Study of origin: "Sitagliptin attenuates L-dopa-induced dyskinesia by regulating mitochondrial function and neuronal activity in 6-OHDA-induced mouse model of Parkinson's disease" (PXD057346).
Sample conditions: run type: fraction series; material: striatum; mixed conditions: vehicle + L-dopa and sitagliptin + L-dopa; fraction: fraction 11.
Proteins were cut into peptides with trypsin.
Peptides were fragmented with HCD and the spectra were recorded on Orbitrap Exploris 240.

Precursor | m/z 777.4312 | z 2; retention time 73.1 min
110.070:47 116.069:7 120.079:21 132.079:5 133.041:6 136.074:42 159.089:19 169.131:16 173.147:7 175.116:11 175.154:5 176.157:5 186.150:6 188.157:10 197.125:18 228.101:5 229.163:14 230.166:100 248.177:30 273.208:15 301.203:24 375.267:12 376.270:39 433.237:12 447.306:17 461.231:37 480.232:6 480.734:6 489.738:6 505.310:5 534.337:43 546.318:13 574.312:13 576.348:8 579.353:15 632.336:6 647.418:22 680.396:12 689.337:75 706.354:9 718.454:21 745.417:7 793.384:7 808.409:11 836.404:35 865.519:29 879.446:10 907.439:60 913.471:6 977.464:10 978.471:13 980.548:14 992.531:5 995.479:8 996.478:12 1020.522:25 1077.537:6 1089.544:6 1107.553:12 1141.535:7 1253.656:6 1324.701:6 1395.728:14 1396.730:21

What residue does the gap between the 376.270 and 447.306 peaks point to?
For a gap of 71.036, the match is alanine (A), with residue mass 71.037.

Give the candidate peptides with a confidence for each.
[+229.1629]-AC[+57.0215]IDFAISAK[+229.1629] (99%)

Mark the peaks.
230.166	tag ion
689.337	b4
907.439	b6
534.337	y3
376.270	y1
461.231	b2
836.404	b5
865.519	y6
1020.522	b7
301.203	b1
647.418	y4
718.454	y5
120.079	imm(F)
447.306	y2
273.208	a1
980.548	y7
546.318	a3
574.312	b3
1107.553	b8
433.237	a2
808.409	a5
879.446	a6
1089.544	b8-H2O
133.041	imm(C(cam))
1253.656	y9
992.531	a7